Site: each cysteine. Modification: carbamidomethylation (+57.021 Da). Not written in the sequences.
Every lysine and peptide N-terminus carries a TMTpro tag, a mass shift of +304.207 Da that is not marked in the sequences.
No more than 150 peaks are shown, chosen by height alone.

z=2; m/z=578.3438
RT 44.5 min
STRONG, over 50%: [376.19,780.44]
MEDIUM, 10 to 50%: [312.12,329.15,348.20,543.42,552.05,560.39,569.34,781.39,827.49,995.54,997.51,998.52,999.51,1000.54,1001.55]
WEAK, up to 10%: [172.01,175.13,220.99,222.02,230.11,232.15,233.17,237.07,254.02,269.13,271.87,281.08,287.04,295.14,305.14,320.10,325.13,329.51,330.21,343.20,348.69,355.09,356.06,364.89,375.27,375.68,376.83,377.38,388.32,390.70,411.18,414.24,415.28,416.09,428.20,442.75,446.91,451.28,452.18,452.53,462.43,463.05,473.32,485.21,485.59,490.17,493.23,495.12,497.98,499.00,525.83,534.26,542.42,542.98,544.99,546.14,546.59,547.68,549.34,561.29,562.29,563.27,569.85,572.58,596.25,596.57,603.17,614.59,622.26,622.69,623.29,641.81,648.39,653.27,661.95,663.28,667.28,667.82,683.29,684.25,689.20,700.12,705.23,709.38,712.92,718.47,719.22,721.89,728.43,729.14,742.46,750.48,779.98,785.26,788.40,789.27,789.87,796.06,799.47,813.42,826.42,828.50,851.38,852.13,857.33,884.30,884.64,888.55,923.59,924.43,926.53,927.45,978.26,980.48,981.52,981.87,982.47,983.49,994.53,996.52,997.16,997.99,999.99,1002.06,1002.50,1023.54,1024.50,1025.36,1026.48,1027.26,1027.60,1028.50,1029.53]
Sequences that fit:
1) APSPAVPGR (confidence 99%)
Modified residues: only the fixed ones; Molecular formula: C45[13C]7H87N13[15N]2O14; Explained intensity: 41%; Cleavages seen: 5 of 8; Precursor neutral mass: 1154.673 Da; Order not fixed by the main ion series: P2-S3, P4-A5, P7-G8
Interpreted peaks:
y8 780.44
b1 376.19
b6 827.49
p-H2O²⁺ 569.34
b3 560.39
y3-NH3 312.12
y3 329.15
y8+i 781.39
a1 348.20
b5 728.43
b8 981.52
b3+i 561.29
b6+i 828.50
b3-H2O 542.42
a6 799.47
y4 428.20

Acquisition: organism=Streptomyces formicae. Sample details: material: whole-cell biomass; medium: SFM agar; time: 5 days growth. The proteins were cleaved with trypsin. Which instrument and fragmentation? Orbitrap Eclipse and CID. Expect fragment mass errors of up to 0.5 m/z.